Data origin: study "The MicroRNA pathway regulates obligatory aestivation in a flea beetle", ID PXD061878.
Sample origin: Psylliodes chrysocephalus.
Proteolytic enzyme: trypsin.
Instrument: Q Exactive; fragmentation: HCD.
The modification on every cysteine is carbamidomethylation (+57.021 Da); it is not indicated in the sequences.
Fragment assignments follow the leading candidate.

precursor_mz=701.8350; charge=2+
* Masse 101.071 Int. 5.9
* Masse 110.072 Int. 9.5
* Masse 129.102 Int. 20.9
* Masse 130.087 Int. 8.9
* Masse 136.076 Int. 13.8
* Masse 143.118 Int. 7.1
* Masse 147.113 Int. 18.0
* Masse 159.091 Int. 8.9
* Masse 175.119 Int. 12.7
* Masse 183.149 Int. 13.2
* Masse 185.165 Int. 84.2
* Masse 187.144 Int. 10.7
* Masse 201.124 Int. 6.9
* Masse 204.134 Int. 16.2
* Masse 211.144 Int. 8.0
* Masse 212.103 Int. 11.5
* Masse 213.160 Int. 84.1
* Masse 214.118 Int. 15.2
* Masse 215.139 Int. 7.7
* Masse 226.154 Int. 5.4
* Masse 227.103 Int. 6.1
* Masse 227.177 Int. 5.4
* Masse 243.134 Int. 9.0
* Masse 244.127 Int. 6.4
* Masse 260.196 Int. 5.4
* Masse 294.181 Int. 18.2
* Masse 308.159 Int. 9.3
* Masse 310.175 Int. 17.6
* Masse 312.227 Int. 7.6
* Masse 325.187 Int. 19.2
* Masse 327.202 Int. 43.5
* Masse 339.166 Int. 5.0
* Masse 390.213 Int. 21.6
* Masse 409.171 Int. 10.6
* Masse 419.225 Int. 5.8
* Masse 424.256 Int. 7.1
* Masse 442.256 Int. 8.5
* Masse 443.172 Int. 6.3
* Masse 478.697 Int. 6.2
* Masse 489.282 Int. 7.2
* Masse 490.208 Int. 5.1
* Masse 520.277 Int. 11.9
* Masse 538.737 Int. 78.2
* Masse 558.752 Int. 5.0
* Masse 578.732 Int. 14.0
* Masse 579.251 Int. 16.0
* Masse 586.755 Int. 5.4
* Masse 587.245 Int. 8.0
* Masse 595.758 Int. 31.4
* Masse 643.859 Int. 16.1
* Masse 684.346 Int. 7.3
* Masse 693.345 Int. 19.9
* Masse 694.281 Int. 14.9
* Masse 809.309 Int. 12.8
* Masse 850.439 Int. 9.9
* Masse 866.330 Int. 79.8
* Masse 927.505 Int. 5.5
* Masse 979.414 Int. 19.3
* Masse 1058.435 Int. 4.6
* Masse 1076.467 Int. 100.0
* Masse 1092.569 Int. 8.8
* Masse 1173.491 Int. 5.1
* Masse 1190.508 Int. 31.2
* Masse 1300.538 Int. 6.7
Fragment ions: {"y10": 1076.467, "a2": 185.165, "b2": 213.160, "y8": 866.330, "y10^2": 538.737, "b3": 327.202, "y11^2": 595.758, "y11": 1190.508, "y1-H2O": 129.102, "y9": 979.414, "internal NPL": 325.187, "y1": 147.113, "b3-NH3": 310.175, "y2": 204.134, "y5": 579.251, "internal VN": 214.118, "y6": 694.281, "internal PL-CO": 183.149, "y7": 809.309, "internal NP": 212.103, "y1-NH3": 130.087, "y11-NH3^2": 587.245, "internal PL": 211.144, "b4": 424.256, "immonium Q": 101.071, "y4": 419.225, "y11-H2O^2": 586.755, "y9^2": 490.208, "y11-NH3": 1173.491}
Potential peptides:
1. IVNPLGDDCSQGK (near certain, 99%)
Modifications: only the fixed ones; Molecular formula: C57H95N17O22S; Theoretical neutral mass: 1401.6558 Da; Precursor error: -0.3 ppm; Bond coverage: 10 of 12; Species: Psylliodes chrysocephalus; Measured neutral mass: 1401.655 Da; Order taken from the database: I1-V2, S10-Q11